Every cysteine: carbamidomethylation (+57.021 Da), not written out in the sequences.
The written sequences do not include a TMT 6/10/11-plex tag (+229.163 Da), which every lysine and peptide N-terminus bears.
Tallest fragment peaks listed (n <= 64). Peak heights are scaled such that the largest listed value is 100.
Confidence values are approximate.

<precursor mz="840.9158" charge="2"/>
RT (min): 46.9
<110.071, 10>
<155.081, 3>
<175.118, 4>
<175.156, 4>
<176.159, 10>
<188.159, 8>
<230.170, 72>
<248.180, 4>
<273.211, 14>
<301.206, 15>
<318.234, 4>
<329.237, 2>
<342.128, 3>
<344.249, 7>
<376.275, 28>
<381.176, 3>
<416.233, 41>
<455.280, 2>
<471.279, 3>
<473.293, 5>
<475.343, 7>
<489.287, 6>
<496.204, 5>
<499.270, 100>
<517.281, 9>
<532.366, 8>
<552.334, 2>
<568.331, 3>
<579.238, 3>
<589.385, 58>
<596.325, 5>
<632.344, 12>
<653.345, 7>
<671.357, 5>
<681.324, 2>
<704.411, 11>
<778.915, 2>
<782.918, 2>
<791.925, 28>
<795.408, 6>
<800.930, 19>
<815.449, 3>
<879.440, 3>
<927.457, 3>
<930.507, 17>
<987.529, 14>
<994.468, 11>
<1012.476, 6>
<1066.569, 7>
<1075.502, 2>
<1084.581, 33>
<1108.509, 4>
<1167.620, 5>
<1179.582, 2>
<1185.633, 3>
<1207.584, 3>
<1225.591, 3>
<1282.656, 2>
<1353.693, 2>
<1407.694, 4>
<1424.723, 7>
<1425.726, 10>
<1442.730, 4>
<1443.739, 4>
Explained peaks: [(376.275, "y1 +K"), (475.343, "y2 +V"), (532.366, "y3 +G"), (589.385, "y4 +G"), (704.411, "y5 +D"), (930.507, "y7 +PE"), (987.529, "y8 +G"), (1084.581, "y9 +P"), (301.206, "b1 +A"), (416.233, "b2 +D"), (815.449, "y6-H2O"), (1066.569, "y9-H2O"), (1167.620, "y10-H3PO4"), (1282.656, "y11-H3PO4"), (499.270, "b3-H3PO4"), (579.238, "b3-H2O"), (596.325, "b4-H3PO4"), (653.345, "b5-H3PO4"), (879.440, "b7-H3PO4"), (994.468, "b8-H3PO4"), (1108.509, "b10-H3PO4"), (1207.584, "b11-H3PO4"), (273.211, "a1"), (791.925, "precursor-H3PO4(2+)"), (155.081, "PG internal"), (342.128, "PED internal"), (381.176, "PGPE internal"), (496.204, "PGPED internal"), (230.170, "whole tag")]
Shortlist:
- ADT[Phospho]PGPEDGGVK	0.99
Modified residues: phosphorylation on T3 | Backbone bonds with an ion: 10 of 11 | Source protein: Histone-lysine N-methyltransferase 2D (KMT2D, O14686) | Neutral mass: 1679.817 Da | Order not fixed by the main ion series: P6-E7

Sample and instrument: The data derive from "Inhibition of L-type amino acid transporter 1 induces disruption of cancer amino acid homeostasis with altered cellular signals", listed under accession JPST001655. The analysed material came from Homo sapiens. The sample: material: biliary tract cancer cells; strain: KKU-100; time: 30 min; extract: Fe(III)-IMAC phosphopeptide enrichment. enzyme=trypsin. The instrument in this experiment was Q Exactive.